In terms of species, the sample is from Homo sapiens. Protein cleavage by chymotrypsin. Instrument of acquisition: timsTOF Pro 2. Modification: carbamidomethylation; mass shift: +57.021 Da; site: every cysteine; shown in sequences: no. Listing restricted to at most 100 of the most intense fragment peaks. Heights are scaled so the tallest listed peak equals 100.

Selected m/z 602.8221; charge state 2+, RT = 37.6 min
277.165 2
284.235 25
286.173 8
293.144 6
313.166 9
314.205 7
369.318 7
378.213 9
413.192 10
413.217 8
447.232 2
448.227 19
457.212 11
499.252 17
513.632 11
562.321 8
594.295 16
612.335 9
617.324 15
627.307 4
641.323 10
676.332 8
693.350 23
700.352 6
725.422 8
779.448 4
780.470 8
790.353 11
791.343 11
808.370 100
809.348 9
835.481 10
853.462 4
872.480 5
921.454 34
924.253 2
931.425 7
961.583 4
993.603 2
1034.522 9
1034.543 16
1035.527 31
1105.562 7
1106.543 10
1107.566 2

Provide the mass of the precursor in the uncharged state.
The value is 1203.630 Da, the product of (m/z − 1.00728) and 2.

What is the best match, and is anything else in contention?
VALIDVFHQY, probability 98%

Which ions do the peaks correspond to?
y5+ (693.35); y6+ (808.37); y7+ (921.45); y8+ (1034.52); y9+ (1105.56); y5-NH3+ (676.33); y6-H2O+ (790.35); y6-NH3+ (791.34); precursor-NH3++ (594.30); int FHQ (413.19)

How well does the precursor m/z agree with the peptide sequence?
The m/z should be 602.8217 in theory, so the error is +0.7 ppm.